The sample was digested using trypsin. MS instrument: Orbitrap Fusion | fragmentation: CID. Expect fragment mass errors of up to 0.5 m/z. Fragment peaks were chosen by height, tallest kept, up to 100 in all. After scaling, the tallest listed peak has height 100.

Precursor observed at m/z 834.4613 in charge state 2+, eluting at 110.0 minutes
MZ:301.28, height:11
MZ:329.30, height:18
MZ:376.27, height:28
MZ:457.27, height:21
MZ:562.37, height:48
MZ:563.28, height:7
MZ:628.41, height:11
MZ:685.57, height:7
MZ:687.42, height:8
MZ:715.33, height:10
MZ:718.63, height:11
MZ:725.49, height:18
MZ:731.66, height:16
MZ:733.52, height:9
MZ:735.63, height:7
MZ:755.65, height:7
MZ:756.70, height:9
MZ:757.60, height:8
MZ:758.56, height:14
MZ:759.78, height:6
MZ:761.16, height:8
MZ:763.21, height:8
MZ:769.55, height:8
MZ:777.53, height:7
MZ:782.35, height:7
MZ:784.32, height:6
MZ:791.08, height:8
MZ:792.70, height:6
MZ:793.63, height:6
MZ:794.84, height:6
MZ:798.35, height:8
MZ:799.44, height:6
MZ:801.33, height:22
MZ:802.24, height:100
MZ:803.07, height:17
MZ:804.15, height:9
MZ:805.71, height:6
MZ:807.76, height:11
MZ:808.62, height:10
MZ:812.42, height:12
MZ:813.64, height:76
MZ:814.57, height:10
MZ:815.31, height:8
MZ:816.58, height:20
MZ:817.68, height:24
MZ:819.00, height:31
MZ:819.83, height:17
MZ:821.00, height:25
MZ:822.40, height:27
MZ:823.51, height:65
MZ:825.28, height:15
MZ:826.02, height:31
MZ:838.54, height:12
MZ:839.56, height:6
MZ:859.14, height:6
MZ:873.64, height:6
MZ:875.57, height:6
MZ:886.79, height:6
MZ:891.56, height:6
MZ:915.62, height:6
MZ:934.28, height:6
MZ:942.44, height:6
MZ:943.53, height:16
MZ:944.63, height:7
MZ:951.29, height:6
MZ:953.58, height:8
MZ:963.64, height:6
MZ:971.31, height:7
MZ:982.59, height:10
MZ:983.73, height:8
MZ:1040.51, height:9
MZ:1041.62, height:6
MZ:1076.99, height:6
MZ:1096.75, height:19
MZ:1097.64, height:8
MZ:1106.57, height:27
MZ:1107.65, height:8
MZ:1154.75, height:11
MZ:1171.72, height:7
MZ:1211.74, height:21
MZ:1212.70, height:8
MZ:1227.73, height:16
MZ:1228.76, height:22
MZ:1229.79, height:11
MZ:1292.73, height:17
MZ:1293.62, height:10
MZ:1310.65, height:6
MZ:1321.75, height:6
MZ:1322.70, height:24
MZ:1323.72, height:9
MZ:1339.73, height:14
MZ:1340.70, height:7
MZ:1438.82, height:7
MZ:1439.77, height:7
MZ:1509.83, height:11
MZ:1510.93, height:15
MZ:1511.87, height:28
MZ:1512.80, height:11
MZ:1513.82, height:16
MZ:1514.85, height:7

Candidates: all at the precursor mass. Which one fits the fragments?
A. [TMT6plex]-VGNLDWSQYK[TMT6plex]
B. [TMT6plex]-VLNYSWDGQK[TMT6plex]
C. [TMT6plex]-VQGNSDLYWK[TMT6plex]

Option C.

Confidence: secure
Fragment assignments: 301.28 -> a1+, 329.30 -> b1+, 376.27 -> y1+, 457.27 -> b2+, 562.37 -> y2+, 563.28 -> y2+ isotope, 628.41 -> b4+, 687.42 -> a5+, 715.33 -> b5+, 725.49 -> y3+, 812.42 -> b6-H2O+, 838.54 -> y4+, 839.56 -> y4+ isotope, 915.62 -> a7+, 943.53 -> b7+, 944.63 -> b7+ isotope, 953.58 -> y5+, 1040.51 -> y6+, 1041.62 -> y6+ isotope, 1106.57 -> b8+, 1107.65 -> b8+ isotope, 1154.75 -> y7+, 1211.74 -> y8+, 1212.70 -> y8+ isotope, 1292.73 -> b9+, 1293.62 -> b9+ isotope, 1321.75 -> y9-H2O+, 1322.70 -> y9-NH3+, 1323.72 -> y9-NH3+ isotope, 1339.73 -> y9+, 1340.70 -> y9+ isotope